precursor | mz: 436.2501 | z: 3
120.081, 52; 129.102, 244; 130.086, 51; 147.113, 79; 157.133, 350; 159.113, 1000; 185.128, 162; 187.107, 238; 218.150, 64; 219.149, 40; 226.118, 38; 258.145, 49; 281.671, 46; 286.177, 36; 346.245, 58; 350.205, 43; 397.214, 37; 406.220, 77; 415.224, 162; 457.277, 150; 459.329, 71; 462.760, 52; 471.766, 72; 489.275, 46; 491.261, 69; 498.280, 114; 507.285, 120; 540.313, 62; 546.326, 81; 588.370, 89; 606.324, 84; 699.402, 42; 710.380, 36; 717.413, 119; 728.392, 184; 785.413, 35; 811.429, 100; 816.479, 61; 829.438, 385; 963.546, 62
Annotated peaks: y1-H2O 129.102, y6 717.413, y5 588.370, y9++ 546.326, y1 147.113, y4 459.329, b4 491.261, y2 218.150, y8 963.546, y7 816.479, y3 346.245, Imm-F 120.081, y1-NH3 130.086, y6-H2O++ 350.205, y6-H2O 699.402, y5-NH3++ 286.177
Call: TNKFVEELKAK (prob. 0.99)
Molecular formula: C59H99N15O18
Calculated mass: 1305.7293 Da
Matched intensity: 25%
Bonds covered: 9 of 10
From protein: Large ribosomal subunit protein uL29 (rpmC, C0CVH8)
Residues: 3-13
Protein's organism: [Clostridium] asparagiforme
Neutral mass: 1305.728 Da

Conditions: Experimental condition: material: cell lysate; treatment: vehicle (DMSO); time: 4 h. Protein cleavage by trypsin. Data were collected on Orbitrap Fusion.